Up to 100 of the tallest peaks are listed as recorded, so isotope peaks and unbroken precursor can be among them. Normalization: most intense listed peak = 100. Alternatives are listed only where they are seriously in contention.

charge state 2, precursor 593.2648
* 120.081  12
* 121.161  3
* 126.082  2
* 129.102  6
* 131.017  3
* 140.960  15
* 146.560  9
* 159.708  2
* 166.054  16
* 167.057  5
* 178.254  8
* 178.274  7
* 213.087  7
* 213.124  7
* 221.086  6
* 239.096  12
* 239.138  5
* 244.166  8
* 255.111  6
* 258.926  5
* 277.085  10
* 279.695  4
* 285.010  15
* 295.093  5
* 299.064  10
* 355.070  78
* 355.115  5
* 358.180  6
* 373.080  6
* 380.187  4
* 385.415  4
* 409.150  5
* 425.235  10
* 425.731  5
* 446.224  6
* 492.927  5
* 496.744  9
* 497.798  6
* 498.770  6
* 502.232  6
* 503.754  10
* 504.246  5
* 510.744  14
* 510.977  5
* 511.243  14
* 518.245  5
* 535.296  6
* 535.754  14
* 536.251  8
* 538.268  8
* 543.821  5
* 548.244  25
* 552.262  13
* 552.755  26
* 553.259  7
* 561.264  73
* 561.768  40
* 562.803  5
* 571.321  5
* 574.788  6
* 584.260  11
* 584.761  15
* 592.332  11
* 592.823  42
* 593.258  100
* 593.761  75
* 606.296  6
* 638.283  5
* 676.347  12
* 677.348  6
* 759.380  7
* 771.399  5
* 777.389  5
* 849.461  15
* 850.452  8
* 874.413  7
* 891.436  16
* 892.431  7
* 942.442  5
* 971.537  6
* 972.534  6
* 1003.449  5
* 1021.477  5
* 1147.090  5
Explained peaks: 561.264 (precursor-CH4SO++) | 561.768 (precursor-CH4SO++ iso1) | 548.244 (b4) | 166.054 (y1) | 891.436 (b7) | 584.761 (precursor-NH3++) | 535.754 (y8++) | 511.243 (b8++ iso1) | 510.744 (b8++) | 676.347 (b5) | 120.081 (imm. F) | 584.260 (precursor-H2O++) | 277.085 (y2-H2O) | 503.754 (y8-CH4SO++) | 536.251 (y8++ iso1) | 874.413 (b7-NH3) | 892.431 (b7 iso1) | 759.380 (b6-H2O) | 677.348 (b5 iso1) | 446.224 (b7++) | 502.232 (b8-NH3++) | 255.111 (b2-NH3) | 1003.449 (b8-NH3) | 777.389 (b6) | 167.057 (y1 iso1) | 295.093 (y2) | 638.283 (y5) | 380.187 (b6-H2O++)
What it could be:
* DRFEKTNEM(ox) (prob. 99%)
Modifications: oxidation on M9
Formula: C48H76N14O19S
Theoretical neutral mass: 1184.5132 Da
Error: +1.6 ppm
Bonds covered: 6 of 8
Source protein: KxDL motif-containing protein 1 (KXD1, Q9BQD3)
Protein positions: 36-44
Precursor neutral mass: 1184.515 Da
Residues whose order the peaks leave open: R2-E4

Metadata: The sample comes from Homo sapiens. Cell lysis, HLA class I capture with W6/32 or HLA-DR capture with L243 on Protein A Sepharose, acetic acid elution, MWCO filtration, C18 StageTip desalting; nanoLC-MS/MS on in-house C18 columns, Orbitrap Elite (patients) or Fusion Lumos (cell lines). Experimental condition: clinical group: acute myeloid leukemia; extract: HLA-bound peptides (immunoprecipitation). The analysis was done without digesting the sample with a protease. Peptides were fragmented with HCD.